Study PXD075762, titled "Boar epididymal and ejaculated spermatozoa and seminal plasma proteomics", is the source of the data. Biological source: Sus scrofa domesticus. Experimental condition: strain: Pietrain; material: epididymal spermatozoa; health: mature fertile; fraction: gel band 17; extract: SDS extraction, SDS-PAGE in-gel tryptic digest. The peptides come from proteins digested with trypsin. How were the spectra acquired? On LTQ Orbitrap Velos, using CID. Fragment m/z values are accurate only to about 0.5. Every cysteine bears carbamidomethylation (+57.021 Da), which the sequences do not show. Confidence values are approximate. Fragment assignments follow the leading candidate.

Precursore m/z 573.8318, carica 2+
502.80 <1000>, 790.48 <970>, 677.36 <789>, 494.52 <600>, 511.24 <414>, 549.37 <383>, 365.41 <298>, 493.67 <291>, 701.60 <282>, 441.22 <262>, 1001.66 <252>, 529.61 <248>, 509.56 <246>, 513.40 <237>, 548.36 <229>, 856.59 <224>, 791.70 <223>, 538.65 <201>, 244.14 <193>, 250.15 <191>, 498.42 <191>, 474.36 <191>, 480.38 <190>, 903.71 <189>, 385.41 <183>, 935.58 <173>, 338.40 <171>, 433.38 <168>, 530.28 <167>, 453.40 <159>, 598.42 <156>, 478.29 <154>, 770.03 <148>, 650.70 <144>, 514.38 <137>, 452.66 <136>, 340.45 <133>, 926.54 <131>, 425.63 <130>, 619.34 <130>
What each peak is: 478.29 (y3 +LW(diox)K) | 549.37 (y4 +A) | 677.36 (y5 +Q) | 790.48 (y6 +I) | 903.71 (y7 +L) | 502.80 (y8(2+) +T) | 538.65 (y9(2+) +A) | 244.14 (b3 +AAT) | 598.42 (b6 +LIQ)
Top candidate: AATLIQALW(diox)K (confidence 0.90)
Calculated mass: 1145.6445 Da
Precursor error: +4.0 ppm
Intensity explained: 38%
Residues the ladder does not order: L8-K10